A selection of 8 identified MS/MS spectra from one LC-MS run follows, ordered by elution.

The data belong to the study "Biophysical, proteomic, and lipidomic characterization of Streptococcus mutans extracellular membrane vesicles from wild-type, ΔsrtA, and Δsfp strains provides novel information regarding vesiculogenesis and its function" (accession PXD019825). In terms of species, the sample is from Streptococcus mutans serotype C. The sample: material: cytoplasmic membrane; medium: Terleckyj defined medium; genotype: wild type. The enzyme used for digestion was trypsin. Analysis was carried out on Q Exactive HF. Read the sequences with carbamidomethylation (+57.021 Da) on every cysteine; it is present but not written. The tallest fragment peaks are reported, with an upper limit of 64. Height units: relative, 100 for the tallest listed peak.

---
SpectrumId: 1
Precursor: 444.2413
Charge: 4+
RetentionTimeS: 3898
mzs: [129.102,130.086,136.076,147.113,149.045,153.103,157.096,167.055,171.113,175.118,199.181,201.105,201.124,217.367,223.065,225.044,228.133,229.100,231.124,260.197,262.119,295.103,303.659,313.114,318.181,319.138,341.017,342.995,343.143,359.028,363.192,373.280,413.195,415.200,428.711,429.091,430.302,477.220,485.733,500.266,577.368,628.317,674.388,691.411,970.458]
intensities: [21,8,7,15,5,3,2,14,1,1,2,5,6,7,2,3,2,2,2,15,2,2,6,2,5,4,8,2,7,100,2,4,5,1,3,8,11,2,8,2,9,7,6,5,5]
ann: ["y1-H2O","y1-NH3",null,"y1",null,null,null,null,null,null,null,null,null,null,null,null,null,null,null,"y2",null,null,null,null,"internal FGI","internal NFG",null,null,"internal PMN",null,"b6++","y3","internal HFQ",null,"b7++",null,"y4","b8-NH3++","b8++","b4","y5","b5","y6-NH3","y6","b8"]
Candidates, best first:
1. SKHFQPMNINFGIIK 0.99
Calculated monoisotopic mass: 1772.9396 Da
Precursor mass error: -2.0 ppm
From protein: Methylenetetrahydrofolate--tRNA-(uracil-5-)-methyltransferase TrmFO (trmFO, P05428)
Location: 399-413

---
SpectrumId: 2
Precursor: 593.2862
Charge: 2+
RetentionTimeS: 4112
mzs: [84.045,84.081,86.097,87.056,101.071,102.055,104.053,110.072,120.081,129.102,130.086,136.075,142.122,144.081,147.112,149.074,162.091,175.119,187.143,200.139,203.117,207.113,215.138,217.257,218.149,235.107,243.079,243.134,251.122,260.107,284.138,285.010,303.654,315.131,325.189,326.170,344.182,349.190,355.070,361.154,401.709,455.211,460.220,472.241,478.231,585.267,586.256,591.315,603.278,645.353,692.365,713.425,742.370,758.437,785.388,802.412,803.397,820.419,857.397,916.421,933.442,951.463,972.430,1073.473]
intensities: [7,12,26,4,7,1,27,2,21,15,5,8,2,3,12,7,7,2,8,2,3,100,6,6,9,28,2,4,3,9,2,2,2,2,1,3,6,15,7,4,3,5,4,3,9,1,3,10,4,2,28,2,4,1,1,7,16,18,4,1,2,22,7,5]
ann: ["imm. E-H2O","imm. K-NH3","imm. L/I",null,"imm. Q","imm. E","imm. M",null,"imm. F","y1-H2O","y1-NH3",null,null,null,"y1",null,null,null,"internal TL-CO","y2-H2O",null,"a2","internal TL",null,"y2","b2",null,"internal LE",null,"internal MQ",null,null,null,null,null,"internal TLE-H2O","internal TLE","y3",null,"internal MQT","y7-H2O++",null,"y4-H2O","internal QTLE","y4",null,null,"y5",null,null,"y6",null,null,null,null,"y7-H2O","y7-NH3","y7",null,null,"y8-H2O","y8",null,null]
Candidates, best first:
1. SFMQTLEMAK 0.99
Calculated monoisotopic mass: 1184.5570 Da
Precursor mass error: +0.7 ppm
From protein: Aminoacyltransferase FemA (IGS65_004445, A0AAX1K4X7)
Location: 22-31

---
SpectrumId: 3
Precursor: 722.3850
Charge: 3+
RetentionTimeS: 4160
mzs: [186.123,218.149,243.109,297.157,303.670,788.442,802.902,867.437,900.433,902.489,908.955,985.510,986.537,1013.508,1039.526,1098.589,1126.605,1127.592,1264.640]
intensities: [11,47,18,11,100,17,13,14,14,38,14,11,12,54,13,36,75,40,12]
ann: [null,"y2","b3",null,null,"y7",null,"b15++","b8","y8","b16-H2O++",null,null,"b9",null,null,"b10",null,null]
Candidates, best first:
1. AGNVTDRWILHNLNETIAK 0.90
Calculated monoisotopic mass: 2164.1389 Da
Precursor mass error: -2.6 ppm
From protein: Valine--tRNA ligase (valS, Q8DSL1)
Location: 605-623

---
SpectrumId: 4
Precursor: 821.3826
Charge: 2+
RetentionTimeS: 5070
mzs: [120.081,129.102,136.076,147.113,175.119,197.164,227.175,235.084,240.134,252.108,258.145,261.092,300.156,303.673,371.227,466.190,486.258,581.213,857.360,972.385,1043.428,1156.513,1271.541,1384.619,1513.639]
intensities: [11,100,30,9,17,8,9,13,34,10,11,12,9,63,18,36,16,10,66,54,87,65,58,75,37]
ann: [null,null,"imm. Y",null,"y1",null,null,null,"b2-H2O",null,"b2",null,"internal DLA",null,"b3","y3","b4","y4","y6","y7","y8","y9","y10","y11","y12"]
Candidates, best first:
1. KEIDLADYLDMCR 0.99
Calculated monoisotopic mass: 1640.7538 Da
Precursor mass error: -1.9 ppm
From protein: Isoleucine--tRNA ligase (ileS, Q8DVD3)
Location: 113-125

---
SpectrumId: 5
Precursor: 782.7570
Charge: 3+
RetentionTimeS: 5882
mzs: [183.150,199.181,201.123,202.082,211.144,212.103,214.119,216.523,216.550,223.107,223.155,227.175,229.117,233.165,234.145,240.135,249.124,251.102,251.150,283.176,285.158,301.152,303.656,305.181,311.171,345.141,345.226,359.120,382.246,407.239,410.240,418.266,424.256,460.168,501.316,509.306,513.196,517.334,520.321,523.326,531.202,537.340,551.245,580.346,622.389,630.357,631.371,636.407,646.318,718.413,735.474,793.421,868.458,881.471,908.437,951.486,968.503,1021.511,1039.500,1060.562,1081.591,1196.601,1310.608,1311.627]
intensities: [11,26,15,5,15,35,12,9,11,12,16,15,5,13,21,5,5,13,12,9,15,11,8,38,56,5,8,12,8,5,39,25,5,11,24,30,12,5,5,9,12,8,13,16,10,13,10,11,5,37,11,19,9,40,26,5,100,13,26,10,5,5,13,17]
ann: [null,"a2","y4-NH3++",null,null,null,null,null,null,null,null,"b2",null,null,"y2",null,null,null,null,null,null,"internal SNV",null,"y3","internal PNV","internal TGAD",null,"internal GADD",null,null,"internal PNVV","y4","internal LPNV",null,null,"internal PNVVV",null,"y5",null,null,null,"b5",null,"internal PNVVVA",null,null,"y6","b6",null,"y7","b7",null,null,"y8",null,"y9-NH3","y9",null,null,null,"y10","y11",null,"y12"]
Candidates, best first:
1. ILPNVVVATGADDISYSNVIASK 0.99
Calculated monoisotopic mass: 2345.2478 Da
Precursor mass error: +0.6 ppm
From protein: Cyclic-di-AMP phosphodiesterase (IGS65_007480, A0AAX1K1C2)
Location: 552-574
Probable second peptide in the scan: HIGVISFNLEGLHPHDVATALDYEGVAVR (4+), giving b2 251.150, y3 345.226, b4 407.239, y5 501.316, b5 520.321, y6 630.357, y7 793.421

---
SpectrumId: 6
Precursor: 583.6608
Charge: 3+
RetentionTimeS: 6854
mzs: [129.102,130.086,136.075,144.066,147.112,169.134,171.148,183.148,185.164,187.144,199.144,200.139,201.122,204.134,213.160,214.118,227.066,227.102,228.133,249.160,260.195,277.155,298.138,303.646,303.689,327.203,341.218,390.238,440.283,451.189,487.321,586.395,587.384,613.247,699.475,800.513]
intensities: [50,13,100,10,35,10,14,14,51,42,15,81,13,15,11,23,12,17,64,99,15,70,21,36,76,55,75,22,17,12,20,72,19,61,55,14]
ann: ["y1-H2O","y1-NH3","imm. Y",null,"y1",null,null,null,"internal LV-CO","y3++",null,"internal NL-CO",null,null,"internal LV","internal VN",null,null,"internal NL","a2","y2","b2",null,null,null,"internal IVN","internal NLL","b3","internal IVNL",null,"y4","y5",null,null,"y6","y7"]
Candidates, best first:
1. IYLVEDDTTIVNLLK 0.99
Calculated monoisotopic mass: 1747.9608 Da
Precursor mass error: -0.1 ppm

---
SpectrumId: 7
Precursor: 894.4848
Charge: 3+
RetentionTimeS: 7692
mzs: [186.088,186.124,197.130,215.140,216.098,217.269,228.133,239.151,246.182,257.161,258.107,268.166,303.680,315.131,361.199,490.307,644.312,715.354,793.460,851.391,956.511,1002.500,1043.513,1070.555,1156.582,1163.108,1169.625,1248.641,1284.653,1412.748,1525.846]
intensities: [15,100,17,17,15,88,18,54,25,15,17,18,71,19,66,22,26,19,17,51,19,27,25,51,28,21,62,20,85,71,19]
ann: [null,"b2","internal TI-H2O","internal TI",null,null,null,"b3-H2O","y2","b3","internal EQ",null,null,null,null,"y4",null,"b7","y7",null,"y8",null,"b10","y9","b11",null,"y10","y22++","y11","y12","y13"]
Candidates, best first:
1. GKATIEDAEQLLKDVNYFGVMLVK 0.90
Calculated monoisotopic mass: 2680.4146 Da
Precursor mass error: +6.7 ppm
From protein: Phosphate acetyltransferase (pta, A0AAX1K515)
Location: 93-116

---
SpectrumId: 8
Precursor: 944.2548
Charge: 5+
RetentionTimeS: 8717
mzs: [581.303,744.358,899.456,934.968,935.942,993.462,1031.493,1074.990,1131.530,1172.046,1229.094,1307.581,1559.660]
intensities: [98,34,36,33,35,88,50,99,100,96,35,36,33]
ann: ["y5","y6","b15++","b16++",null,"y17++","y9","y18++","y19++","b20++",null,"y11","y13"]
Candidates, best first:
1. WKEIGEHLSQNITNFATDEEILYVDLVDHFEEGTYYAATR 0.90
Calculated monoisotopic mass: 4716.2296 Da
Precursor mass error: +1.7 ppm
From protein: DNA topoisomerase 4 subunit A (parC, Q8DTW6)
Location: 570-609